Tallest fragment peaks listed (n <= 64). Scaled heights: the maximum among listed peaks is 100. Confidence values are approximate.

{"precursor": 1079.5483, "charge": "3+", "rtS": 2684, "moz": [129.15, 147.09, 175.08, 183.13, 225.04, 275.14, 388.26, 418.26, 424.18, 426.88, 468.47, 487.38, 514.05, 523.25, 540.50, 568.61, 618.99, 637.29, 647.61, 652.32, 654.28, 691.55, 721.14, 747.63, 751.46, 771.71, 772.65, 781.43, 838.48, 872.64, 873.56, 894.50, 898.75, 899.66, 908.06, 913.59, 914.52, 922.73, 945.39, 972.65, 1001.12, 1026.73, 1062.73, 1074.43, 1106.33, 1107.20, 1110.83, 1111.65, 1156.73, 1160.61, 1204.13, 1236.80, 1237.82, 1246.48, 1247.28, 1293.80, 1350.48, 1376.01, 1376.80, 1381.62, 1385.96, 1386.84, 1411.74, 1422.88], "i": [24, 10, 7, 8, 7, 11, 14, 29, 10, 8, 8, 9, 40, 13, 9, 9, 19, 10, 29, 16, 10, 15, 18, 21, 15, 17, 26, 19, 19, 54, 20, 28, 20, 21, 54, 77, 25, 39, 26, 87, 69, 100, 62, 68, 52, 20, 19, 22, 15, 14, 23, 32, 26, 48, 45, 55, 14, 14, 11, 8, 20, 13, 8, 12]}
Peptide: HRTLENSPISSCDTSDAEGPLPVNSAAVLKK - 0.99
Modifications: none; Precursor error: +2.7 ppm; From protein: Actin filament-associated protein 1 (Afap1, Q80YS6); Protein's organism: Mus musculus; Residues whose order the peaks leave open: H1-E5, I9-S10, S11-D13, S15-D16, P20-L21, P22-V23, N24-A27
Identified fragments:
129.15 → y_1-H2O
147.09 → y_1
275.14 → y_2
388.26 → y_3
468.47 → b_8++
487.38 → y_4
514.05 → y_10++
540.50 → y_5-H2O
568.61 → b_10++
618.99 → y_12++
637.29 → b_5
647.61 → y_13++
721.14 → b_13++
747.63 → y_15++
751.46 → b_6
771.71 → b_14++
838.48 → b_7
872.64 → b_16++
908.06 → b_17++
972.65 → b_18++
1001.12 → b_19++
1026.73 → y_10
1106.33 → b_21++
1204.13 → b_23++
1236.80 → y_12
1237.82 → y_12 isotope
1293.80 → y_13
1376.01 → b_27++
1422.88 → y_14

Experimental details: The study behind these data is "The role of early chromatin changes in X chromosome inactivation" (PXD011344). Sample species: Mus musculus. The peptides result from digestion with trypsin. Setup: Orbitrap Fusion, HCD. Expect fragment mass errors of up to 0.5 m/z.